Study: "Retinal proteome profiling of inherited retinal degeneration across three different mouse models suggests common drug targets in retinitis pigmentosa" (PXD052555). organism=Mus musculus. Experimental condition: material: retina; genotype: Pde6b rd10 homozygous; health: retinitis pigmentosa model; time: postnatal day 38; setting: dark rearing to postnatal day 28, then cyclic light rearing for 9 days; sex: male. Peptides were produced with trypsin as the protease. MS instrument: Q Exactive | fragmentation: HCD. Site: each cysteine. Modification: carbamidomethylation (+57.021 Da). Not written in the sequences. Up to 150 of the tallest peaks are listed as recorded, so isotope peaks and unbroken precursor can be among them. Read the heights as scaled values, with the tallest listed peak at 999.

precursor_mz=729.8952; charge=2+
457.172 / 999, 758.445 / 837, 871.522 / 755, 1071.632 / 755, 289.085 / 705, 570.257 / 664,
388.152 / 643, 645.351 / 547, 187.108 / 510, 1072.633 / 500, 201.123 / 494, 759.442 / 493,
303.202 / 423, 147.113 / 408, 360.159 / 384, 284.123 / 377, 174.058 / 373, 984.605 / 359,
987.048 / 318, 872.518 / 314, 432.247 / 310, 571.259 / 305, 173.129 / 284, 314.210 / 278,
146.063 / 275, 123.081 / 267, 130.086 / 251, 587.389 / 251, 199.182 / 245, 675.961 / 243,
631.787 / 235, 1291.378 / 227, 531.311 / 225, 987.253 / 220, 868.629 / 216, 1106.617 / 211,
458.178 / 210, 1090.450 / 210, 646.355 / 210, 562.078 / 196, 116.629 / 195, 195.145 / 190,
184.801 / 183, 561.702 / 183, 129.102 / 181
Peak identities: 457.17 is b4-H2O | 758.45 is y7 | 871.52 is y8 | 1071.63 is y10 | 289.09 is b2 | 570.26 is b5-H2O | 388.15 is b3 | 645.35 is y6 | 187.11 is int. VS | 1072.63 is y10 isotope | 201.12 is int. SL | 759.44 is y7 isotope | 303.20 is y3 | 147.11 is y1 | 360.16 is a3 | 174.06 is b1 | 984.61 is y9 | 872.52 is y8 isotope | 432.25 is y4 | 571.26 is b5-H2O isotope | 173.13 is int. SL-CO | 146.06 is a1 | 130.09 is y1-NH3 | 531.31 is y5 | 458.18 is b4-H2O isotope | 646.36 is y6 isotope | 129.10 is y1-H2O
Suggested sequence: [+42.0106]-MDVSLLLNVEGVK
Match confidence: secure
Modified residues: acetylation on the N-terminus | Precursor mass error: -2.8 ppm | Backbone bonds with an ion: 11 of 12 | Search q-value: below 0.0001 | Precursor neutral mass: 1457.776 Da | Residues whose order the peaks leave open: G11-V12